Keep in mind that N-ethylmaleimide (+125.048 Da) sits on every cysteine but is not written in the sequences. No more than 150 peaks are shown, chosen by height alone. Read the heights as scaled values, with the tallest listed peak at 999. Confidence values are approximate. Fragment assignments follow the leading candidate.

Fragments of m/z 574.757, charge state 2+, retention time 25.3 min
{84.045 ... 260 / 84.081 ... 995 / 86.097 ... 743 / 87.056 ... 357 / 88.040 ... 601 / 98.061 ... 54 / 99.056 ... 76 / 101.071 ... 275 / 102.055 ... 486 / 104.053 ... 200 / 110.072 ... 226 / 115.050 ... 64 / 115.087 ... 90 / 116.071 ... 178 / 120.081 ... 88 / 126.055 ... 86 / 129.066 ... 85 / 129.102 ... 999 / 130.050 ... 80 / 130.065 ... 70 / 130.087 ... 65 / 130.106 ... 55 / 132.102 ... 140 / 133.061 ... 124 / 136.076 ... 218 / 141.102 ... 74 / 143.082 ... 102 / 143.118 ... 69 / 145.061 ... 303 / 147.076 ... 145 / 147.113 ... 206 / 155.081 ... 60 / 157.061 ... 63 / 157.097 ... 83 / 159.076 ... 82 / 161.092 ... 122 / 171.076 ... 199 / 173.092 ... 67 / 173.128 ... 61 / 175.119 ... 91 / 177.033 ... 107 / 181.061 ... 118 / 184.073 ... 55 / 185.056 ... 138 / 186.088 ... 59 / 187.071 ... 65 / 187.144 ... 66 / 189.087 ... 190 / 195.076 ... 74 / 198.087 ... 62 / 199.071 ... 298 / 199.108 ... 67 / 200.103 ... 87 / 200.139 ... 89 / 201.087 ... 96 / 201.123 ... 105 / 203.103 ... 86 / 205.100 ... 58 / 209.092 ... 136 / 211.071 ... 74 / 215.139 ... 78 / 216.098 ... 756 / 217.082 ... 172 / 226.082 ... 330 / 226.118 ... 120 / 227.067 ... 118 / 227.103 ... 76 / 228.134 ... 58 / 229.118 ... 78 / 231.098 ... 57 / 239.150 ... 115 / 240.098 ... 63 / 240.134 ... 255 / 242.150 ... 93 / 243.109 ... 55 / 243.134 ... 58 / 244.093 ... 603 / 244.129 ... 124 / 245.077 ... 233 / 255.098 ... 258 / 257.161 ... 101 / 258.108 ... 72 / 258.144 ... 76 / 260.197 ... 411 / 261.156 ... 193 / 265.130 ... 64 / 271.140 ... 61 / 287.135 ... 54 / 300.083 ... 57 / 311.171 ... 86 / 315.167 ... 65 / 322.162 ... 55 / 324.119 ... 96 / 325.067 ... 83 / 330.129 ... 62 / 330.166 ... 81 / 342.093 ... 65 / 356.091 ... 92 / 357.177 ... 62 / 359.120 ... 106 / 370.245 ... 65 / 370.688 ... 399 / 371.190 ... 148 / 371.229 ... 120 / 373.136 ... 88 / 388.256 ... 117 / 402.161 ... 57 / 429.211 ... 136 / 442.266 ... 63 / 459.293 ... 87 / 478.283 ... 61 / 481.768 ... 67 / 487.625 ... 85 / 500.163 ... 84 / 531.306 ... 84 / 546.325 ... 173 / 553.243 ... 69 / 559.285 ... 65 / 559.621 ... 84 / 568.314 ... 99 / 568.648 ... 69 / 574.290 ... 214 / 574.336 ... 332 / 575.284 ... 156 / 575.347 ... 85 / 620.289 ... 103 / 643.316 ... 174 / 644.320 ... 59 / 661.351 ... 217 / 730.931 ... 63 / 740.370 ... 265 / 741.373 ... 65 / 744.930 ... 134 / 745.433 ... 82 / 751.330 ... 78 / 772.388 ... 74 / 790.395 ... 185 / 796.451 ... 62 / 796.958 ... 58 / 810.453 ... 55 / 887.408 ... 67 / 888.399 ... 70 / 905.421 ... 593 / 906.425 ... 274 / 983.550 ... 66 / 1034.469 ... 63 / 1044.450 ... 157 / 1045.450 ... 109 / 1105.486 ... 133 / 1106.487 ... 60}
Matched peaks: 132.102 is y1, 260.197 is y2, 388.256 is y3, 459.293 is y4, 546.325 is y5, 661.351 is y6, 790.395 is y7, 905.421 is y8, 1034.469 is y9, 244.093 is b2, 359.120 is b3, 370.245 is y3-H2O, 371.229 is y3-NH3, 442.266 is y4-NH3, 772.388 is y7-H2O, 887.408 is y8-H2O, 888.399 is y8-NH3, 226.082 is b2-H2O, 227.067 is b2-NH3, 342.093 is b3-NH3, 87.056 is a1, 216.098 is a2, 287.135 is internal SAQ, 402.161 is internal DSAQ, 84.045 is immonium E-H2O, 84.081 is immonium K-NH3, 86.097 is immonium L/I, 88.040 is immonium D, 101.071 is immonium Q, 102.055 is immonium E, 906.425 is y8 iso1
Putative peptide: NEDEDSAQKL
Match confidence: almost certain
PTMs: none; Molecular formula: C45H73N13O22; Monoisotopic mass: 1147.4993 Da; Share of listed intensity explained: 38%; Bond coverage: 9 of 9; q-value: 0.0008; From protein: Large ribosomal subunit protein eL31 (rpl-31, Q9U332); Protein positions: 89-98; Specificity: one end was not made by the enzyme; Order taken from the database: none

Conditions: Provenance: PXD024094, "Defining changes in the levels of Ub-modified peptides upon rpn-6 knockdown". The sample material stems from Caenorhabditis elegans. Enzyme used for proteolysis: trypsin. Instrument: Q Exactive HF, HCD.